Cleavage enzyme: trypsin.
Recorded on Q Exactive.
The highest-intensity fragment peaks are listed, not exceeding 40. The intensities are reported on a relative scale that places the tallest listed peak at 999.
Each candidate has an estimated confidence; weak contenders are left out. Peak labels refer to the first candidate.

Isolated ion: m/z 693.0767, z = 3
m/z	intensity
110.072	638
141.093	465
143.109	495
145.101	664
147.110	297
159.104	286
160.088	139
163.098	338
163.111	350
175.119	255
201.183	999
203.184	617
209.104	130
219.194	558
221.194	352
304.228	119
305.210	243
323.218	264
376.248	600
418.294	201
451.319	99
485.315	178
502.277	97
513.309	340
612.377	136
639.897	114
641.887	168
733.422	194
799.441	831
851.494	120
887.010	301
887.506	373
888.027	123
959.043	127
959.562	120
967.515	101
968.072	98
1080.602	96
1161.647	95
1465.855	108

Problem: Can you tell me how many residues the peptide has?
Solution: It has 13 residues.

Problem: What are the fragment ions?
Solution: {"110.072": "Imm-H", "175.119": "y1", "376.248": "b1", "485.315": "a2", "502.277": "y4", "513.309": "b2", "612.377": "b3", "639.897": "b6^2+", "733.422": "y10^2+", "799.441": "y7", "851.494": "y12^2+", "888.027": "b11^2+", "1465.855": "y10"}

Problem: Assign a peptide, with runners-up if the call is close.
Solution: [iTRAQ8plex]-AHVSFK[iTRAQ8plex]PTVAQQR [very high]

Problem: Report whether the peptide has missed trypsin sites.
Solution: No, none.